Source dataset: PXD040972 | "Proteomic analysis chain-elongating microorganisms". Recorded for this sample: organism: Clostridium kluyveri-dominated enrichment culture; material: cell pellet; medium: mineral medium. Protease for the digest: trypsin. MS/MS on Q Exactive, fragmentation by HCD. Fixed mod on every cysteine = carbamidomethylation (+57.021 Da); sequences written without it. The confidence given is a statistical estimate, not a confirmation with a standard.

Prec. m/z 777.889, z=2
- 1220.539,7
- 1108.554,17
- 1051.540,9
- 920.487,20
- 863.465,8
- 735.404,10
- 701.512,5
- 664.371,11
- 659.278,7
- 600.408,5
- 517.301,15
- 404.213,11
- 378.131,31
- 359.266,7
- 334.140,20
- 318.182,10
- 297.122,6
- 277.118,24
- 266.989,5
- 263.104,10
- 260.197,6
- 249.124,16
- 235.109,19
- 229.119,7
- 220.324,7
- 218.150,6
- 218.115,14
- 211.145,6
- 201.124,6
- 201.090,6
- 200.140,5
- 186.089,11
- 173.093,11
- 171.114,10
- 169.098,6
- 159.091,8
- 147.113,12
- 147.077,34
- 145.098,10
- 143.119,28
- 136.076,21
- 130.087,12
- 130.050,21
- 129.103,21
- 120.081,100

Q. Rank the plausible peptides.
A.
- GIFEGMGQAFLDAAK - 0.90

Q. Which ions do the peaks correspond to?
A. 147.11: y1; 218.15: y2; 404.21: y4; 517.30: y5; 664.37: y6; 735.40: y7; 863.47: y8; 920.49: y9; 1051.54: y10; 1108.55: y11; 171.11: b2; 318.18: b3; 129.10: y1-18; 130.09: y1-17; 200.14: y2-18; 201.12: y2-17; 143.12: a2; 186.09: internal GQ; 229.12: internal LD; 249.12: internal FE-28; 277.12: internal FE; 334.14: internal FEG; 120.08: immonium F